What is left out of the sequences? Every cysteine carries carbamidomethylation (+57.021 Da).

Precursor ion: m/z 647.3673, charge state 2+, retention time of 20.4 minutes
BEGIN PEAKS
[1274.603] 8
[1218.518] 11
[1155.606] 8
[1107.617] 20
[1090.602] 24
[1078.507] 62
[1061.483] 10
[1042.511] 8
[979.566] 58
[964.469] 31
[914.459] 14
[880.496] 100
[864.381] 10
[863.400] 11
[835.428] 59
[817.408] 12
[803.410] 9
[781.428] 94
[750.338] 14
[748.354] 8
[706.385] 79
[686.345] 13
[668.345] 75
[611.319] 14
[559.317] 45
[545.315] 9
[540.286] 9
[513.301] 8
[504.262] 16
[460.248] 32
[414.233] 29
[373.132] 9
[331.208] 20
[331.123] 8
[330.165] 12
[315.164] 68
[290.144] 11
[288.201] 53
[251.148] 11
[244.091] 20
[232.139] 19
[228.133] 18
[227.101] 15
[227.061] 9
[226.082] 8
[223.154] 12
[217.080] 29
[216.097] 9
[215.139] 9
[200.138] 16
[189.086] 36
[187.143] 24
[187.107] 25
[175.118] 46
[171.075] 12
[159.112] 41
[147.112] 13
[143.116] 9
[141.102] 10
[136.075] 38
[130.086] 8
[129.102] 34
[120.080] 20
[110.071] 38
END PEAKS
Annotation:
imm. H: 110.071
a2: 159.112
y1: 175.118
b2: 187.107
int VQ-CO: 200.138
int VQ: 228.133
y2: 288.201
b3: 315.164
b4: 414.233
b5: 513.301
y4: 540.286
y5: 611.319
y6: 668.345
y7: 781.428
y8: 880.496
y9: 979.566
y10-NH3: 1090.602
y10: 1107.617
Leading candidate: SVQVVLGAHDLR
Posterior probability: 99%
Molecular formula: C56H96N18O17 | Monoisotopic mass: 1292.7201 Da | Precursor mass error: -0.0 ppm | Bonds covered: 9 of 11 | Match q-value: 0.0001

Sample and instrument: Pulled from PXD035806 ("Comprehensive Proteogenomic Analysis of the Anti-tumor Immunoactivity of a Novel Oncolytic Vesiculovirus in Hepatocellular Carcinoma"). The sample was taken from Mus musculus. Sample conditions: extract: FFPE tissue, SDS lysis, FASP trypsin digestion. Proteolysis was carried out with trypsin. Instrument for these spectra: Orbitrap Exploris 480.